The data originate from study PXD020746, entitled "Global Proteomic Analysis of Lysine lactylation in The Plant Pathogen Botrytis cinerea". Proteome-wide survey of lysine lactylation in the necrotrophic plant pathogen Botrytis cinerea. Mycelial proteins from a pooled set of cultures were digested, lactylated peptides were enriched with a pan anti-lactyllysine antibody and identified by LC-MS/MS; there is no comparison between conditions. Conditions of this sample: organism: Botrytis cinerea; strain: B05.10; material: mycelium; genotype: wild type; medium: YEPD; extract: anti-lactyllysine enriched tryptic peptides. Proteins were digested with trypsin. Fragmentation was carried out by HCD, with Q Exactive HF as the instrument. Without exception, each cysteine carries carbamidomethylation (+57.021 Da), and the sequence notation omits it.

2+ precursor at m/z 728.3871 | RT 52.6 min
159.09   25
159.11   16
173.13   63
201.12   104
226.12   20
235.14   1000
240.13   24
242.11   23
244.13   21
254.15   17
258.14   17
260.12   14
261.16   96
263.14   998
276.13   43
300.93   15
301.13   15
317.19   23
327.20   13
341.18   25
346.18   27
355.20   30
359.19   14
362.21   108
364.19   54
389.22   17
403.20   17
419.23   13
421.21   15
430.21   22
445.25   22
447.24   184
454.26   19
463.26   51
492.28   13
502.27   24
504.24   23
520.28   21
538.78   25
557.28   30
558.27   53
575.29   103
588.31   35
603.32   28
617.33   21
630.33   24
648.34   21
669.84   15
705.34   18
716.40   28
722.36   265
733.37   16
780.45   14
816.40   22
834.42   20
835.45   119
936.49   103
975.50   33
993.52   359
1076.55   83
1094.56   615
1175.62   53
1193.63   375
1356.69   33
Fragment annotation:
a2	235.14
b2	263.14
y9	1094.56
y10	1193.63
y8	993.52
y5	722.36
y3	447.24
y6	835.45
b3	362.21
internal VT	201.12
y7	936.49
y4	575.29
y2	261.16
y9-H2O	1076.55
internal VT-CO	173.13
internal YVT	364.19
y10-H2O	1175.62
y4-NH3	558.27
b4	463.26
internal FQ	276.13
y10-H2O++	588.31
y8-H2O	975.50
y11	1356.69
y4-H2O	557.28
b7-H2O	716.40
b6-H2O	603.32
internal YVT-H2O	346.18
immonium W	159.09
y9-H2O++	538.78
internal VTG-H2O	240.13
b5-H2O	502.27
internal TGT-H2O	242.11
y3-NH3	430.21
b4-H2O	445.25
y2-NH3	244.13
b5	520.28
y5-NH3	705.34
internal IFQ	389.22
internal VTG	258.14
y11-H2O++	669.84
internal WN	301.13
internal YVTG	421.21
internal TGT	260.12
internal VTGT	359.19
internal GTIF	419.23
a5	492.28
Assignment: VYVTGTIFQWNK
Match confidence: almost certain
Modified residues: none | Calculated monoisotopic mass: 1454.7558 Da | Precursor mass error: +2.6 ppm | Matched intensity: 94% | Order not fixed by the main ion series: N11-K12